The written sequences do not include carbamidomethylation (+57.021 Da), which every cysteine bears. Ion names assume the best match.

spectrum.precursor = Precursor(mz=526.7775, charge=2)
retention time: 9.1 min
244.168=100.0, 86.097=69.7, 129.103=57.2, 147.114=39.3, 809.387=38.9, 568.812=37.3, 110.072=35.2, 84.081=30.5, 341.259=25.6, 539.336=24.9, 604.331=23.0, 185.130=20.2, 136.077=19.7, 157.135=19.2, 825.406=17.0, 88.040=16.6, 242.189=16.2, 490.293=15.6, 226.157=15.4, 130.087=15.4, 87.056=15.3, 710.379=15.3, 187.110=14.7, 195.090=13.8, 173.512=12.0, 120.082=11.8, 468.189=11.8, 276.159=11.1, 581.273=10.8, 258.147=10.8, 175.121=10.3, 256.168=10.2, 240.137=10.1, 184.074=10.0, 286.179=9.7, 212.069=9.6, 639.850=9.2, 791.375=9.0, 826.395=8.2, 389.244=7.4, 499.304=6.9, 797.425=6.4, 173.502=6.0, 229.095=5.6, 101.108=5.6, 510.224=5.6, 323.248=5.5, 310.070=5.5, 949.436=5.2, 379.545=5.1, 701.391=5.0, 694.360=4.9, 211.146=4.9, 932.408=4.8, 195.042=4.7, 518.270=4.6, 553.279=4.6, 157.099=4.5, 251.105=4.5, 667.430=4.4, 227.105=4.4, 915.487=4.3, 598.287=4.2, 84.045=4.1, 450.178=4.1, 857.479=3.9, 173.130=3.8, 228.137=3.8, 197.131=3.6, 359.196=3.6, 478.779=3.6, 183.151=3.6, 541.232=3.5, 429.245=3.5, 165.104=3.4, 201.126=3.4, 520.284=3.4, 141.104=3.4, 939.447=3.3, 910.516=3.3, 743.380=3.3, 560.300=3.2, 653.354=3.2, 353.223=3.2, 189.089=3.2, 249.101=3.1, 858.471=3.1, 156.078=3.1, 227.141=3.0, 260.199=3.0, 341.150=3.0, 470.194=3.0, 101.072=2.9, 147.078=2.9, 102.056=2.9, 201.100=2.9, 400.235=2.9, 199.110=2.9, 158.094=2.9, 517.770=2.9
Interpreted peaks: 147.11 -> y_1 +K, 244.17 -> y_2 +P, 359.20 -> y_3 +D, 858.47 -> y_8, 915.49 -> y_9 +G, 195.09 -> b_2 +HG, 468.19 -> b_5 +TGD, 581.27 -> b_6 +I, 694.36 -> b_7 +I, 809.39 -> b_8 +D, 129.10 -> y_1-18, 130.09 -> y_1-17, 226.16 -> y_2-18, 227.14 -> y_2-17, 450.18 -> b_5-18, 791.38 -> b_8-18, 553.28 -> a_6, 517.77 -> prec-18^2, 84.08 -> Imm-K-17, 86.10 -> Imm-L/I, 88.04 -> Imm-D, 101.11 -> Imm-K, 110.07 -> Imm-H
Peptide: HGTGDIIDPK - 0.99
Modified residues: none
Formula: C45H73N13O16
Calculated monoisotopic mass: 1051.5298 Da
Cleavages seen: 7 of 9
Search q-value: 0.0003
Precursor neutral mass: 1051.540 Da
Peptide ends: one end was not made by the enzyme
Residues whose order the peaks leave open: T3-D5

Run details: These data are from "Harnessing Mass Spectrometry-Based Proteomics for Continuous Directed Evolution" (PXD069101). Biological source: Saccharomyces cerevisiae. Yeast OrthoRep populations carrying the Arabidopsis methionine synthases AtMS1 or AtMS2 were continuously evolved under rising selenomethionine in methionine-free medium. Label-free untargeted proteomics compared evolved with unevolved (starter) populations of each enzyme to assess target enzyme abundance and host methionine metabolic adaptation. Recorded for this sample: method: nano C18 LC, Orbitrap Fusion DDA, label-free. Proteins were cut into peptides with trypsin. Fragment ions were generated by HCD.